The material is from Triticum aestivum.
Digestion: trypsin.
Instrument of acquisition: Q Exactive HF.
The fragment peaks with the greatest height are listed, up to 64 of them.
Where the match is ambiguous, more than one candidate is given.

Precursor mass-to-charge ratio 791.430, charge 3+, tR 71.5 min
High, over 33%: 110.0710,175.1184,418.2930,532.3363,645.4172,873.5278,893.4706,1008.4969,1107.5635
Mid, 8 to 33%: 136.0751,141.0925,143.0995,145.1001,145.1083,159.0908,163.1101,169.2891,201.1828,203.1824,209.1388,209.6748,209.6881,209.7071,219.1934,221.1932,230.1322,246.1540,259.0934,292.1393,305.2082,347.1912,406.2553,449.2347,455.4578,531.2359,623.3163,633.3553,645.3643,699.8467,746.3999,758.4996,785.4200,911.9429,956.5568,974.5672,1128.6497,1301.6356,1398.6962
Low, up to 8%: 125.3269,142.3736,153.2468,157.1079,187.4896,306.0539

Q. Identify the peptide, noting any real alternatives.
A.
  (+304.21)-INIIDTPGHVDFTLEVER [high, 99%]

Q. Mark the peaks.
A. 175.1184 = y1 | 645.3643 = y5 | 746.3999 = y6 | 893.4706 = y7 | 1008.4969 = y8 | 1107.5635 = y9 | 1301.6356 = y11 | 1398.6962 = y12 | 699.8467 = y12++ | 418.2930 = b1 | 532.3363 = b2 | 645.4172 = b3 | 758.4996 = b4 | 873.5278 = b5 | 974.5672 = b6 | 1128.6497 = b8 | 633.3553 = b9++ | 157.1079 = y1-H2O | 956.5568 = b6-H2O | 785.4200 = parent-H2O+++ | 292.1393 = int. PGH | 110.0710 = imm(H) | 305.2082 = tag ion

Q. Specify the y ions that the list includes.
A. y1, y5, y6, y7, y8, y9, y11 and y12.